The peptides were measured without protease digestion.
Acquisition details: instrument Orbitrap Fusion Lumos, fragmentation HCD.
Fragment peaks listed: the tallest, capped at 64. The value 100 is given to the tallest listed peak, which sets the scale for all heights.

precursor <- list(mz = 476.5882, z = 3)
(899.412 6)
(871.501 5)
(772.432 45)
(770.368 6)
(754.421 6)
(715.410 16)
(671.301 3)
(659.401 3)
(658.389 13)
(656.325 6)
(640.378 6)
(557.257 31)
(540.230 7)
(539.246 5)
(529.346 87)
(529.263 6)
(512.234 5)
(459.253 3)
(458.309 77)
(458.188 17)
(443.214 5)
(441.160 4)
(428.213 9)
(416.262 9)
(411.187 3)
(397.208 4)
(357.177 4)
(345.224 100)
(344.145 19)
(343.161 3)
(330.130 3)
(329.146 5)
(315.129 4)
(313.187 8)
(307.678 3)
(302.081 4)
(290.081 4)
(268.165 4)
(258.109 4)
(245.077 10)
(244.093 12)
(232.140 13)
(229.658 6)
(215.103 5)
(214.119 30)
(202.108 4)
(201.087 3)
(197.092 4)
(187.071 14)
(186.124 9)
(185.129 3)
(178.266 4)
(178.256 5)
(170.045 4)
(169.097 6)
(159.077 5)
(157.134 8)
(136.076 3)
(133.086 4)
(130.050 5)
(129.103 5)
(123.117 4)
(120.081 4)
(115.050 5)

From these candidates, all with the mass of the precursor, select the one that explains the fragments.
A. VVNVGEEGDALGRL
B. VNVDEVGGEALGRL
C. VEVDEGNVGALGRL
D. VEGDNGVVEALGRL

VNVDEVGGEALGRL, listed as B. b and y ions matched to peaks: 6 for A, 15 for B, 6 for C and 8 for D.

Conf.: 99%
Explained peaks: 345.224 [y3] | 529.346 [y5] | 458.309 [y4] | 772.432 [y8] | 557.257 [b5] | 214.119 [b2] | 344.145 [internal VDE] | 458.188 [internal NVDE] | 715.410 [y7] | 187.071 [internal GE] | 658.389 [y6] | 244.093 [internal GGE] | 245.077 [internal DE] | 186.124 [a2] | 428.213 [b4] | 157.134 [internal AL-CO] | 313.187 [b3] | 540.230 [b5-NH3] | 656.325 [b6] | 899.412 [b9] | 770.368 [b8] | 229.658 [y4²⁺] | 529.263 [a5] | 754.421 [y8-H2O] | 640.378 [y6-H2O] | 329.146 [internal NVD] | 159.077 [internal GE-CO] | 215.103 [internal VD] | 115.050 [internal GG] | 539.246 [b5-H2O] | 871.501 [y9] | 443.214 [internal VDEV] | 197.092 [b2-NH3] | 315.129 [internal GGEA] | 258.109 [internal GEA] | 343.161 [internal EVGG] | 201.087 [internal EA] | 411.187 [b4-NH3] | 185.129 [internal AL]